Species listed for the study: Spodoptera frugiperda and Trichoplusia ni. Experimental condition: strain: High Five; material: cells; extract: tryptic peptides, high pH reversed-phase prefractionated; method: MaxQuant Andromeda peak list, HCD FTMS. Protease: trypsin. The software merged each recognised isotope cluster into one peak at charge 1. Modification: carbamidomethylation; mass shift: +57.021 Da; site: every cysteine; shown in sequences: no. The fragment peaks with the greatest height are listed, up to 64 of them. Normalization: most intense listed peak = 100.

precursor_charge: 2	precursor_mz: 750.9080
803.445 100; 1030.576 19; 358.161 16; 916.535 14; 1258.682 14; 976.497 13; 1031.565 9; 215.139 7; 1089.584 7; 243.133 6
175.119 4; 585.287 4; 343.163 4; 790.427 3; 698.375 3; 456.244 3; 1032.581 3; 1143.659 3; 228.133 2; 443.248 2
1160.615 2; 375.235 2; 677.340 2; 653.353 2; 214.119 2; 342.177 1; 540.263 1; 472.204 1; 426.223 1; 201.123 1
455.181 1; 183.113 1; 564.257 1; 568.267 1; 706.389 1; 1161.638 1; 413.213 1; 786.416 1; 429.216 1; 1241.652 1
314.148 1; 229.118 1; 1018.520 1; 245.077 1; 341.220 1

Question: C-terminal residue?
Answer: That is arginine (R).

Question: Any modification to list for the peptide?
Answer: The answer is no.

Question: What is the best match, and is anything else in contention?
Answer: LEDLNLPMTVVTR
Confidence: 0.99

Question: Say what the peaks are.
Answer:
mz,ion
175.119,y1
183.113,internal TV-H2O
201.123,internal TV
215.139,a2
228.133,internal LN
229.118,internal DL
243.133,b2
245.077,internal ED
341.220,internal LNL
343.163,internal DLN
358.161,b3
375.235,y3
429.216,internal PMTV
456.244,internal DLNL
472.204,internal EDLN
568.267,b5-NH3
585.287,b5
698.375,b6
706.389,y6
786.416,y7-NH3
803.445,y7
916.535,y8
1030.576,y9
1143.659,y10
1241.652,y11-NH3
1258.682,y11

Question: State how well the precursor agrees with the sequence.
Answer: Error in ppm: -0.2 (calculated m/z 750.9082).